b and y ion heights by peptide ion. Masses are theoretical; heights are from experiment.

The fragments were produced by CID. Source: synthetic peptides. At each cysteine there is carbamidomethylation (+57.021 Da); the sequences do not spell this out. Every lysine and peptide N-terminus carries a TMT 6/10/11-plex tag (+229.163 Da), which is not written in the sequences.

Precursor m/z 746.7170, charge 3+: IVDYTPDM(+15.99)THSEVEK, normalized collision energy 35
1417.683 / 17 y10
1320.630 / 86 y9
1281.623 / 103 b9
1180.576 / 69 b8
1058.568 / 69 y7
1033.540 / 431 b7
957.520 / 172 y6
948.448 / 190 y14²⁺
931.938 / 190 b14²⁺
918.513 / 34 b6
898.914 / 69 y13²⁺
867.416 / 448 b13²⁺
841.401 / 379 y12²⁺
821.461 / 930 b5
820.461 / 999 y5
817.882 / 448 b12²⁺
759.869 / 69 y11²⁺
753.361 / 17 b11²⁺
733.429 / 465 y4
720.413 / 672 b4
709.845 / 879 b10²⁺
660.819 / 293 y9²⁺
604.387 / 637 y3
603.305 / 344 y8²⁺
557.350 / 655 b3
529.788 / 138 y7²⁺
505.318 / 706 y2
479.264 / 276 y6²⁺
442.323 / 103 b2
376.276 / 706 y1
343.254 / 138 b1
302.697 / 17 y3²⁺

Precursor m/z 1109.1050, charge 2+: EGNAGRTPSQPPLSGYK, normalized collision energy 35
1858.997 / 80 y16
1841.934 / 519 b16
1687.933 / 40 y14
1621.850 / 80 b14
1534.818 / 120 b13
1403.773 / 160 y11
1324.681 / 40 b11
1302.725 / 280 y10
1227.628 / 679 b10
1205.673 / 80 y9
1099.569 / 639 b9
990.582 / 999 y7
930.002 / 679 y16²⁺
921.471 / 160 b16²⁺
915.485 / 160 b7
893.529 / 240 y6
844.470 / 80 y14²⁺
814.437 / 200 b6
808.952 / 80 y13²⁺
683.393 / 120 y4
662.844 / 80 b11²⁺
658.336 / 40 b5
596.361 / 200 y3
539.339 / 40 y2
376.276 / 320 y1

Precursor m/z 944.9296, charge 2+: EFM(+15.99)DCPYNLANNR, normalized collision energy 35
1714.740 / 40 b12
1600.697 / 20 b11
1530.646 / 70 y12
1486.654 / 40 b10
1415.617 / 60 b9
1383.578 / 30 y11
1302.533 / 50 b8
1236.543 / 40 y10
1188.490 / 40 b7
1121.516 / 999 y9
961.485 / 160 y8
928.374 / 120 b5
864.432 / 70 y7
768.344 / 539 b4
765.827 / 10 y12²⁺
701.369 / 40 y6
653.317 / 30 b3
587.326 / 40 y5
506.281 / 60 b2
474.242 / 50 y4
403.205 / 20 y3
359.213 / 100 b1

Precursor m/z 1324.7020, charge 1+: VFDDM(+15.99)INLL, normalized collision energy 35
1193.607 / 999 b8
1080.523 / 450 b7
996.471 / 30 y8
966.480 / 290 b6
853.396 / 230 b5
706.361 / 919 b4
591.334 / 490 b3
476.307 / 60 b2

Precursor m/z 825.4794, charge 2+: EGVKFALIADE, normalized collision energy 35
1316.834 / 10 b8
1291.746 / 20 y10
1203.750 / 30 b7
1135.656 / 20 y8
1090.666 / 40 b6
1019.629 / 20 b5
872.561 / 20 b4
778.398 / 20 y7
751.953 / 999 b10²⁺
694.439 / 300 b9²⁺
658.921 / 400 b8²⁺
646.377 / 10 y10²⁺
631.330 / 10 y6
602.379 / 569 b7²⁺
545.837 / 290 b6²⁺
515.303 / 20 b3
510.318 / 80 b5²⁺
416.234 / 10 b2
359.213 / 20 b1

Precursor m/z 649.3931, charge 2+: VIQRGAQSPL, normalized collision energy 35
1069.632 / 435 b8
982.600 / 247 b7
969.548 / 670 y9
856.464 / 223 y8
854.541 / 129 b6
783.504 / 35 b5
728.405 / 106 y7
726.482 / 129 b4
583.846 / 505 b9²⁺
572.304 / 59 y6
570.381 / 376 b3
535.319 / 999 b8²⁺
515.282 / 24 y5
491.803 / 588 b7²⁺
485.277 / 24 y9²⁺
444.245 / 24 y4
442.323 / 188 b2
428.735 / 35 y8²⁺
427.774 / 106 b6²⁺
392.256 / 47 b5²⁺
364.706 / 12 y7²⁺
329.239 / 353 b1
316.187 / 106 y3
229.155 / 353 y2

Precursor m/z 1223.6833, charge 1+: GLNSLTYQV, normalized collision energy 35
1106.604 / 595 b8
978.546 / 553 b7
815.482 / 999 b6
714.435 / 808 b5
710.372 / 21 y6
601.351 / 553 b4
514.319 / 404 b3
400.276 / 128 b2

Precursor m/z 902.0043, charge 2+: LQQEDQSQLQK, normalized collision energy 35
1460.754 / 110 y10
1427.733 / 220 b10
1332.696 / 120 y9
1299.674 / 180 b9
1204.637 / 140 y8
1186.590 / 210 b8
1075.594 / 270 y7
1058.532 / 120 b7
971.500 / 160 b6
960.568 / 619 y6
843.441 / 999 b5
832.509 / 200 y5
745.477 / 110 y4
728.414 / 240 b4
617.418 / 190 y3
599.371 / 130 b3
504.334 / 170 y2
471.313 / 160 b2
376.276 / 220 y1
343.254 / 120 b1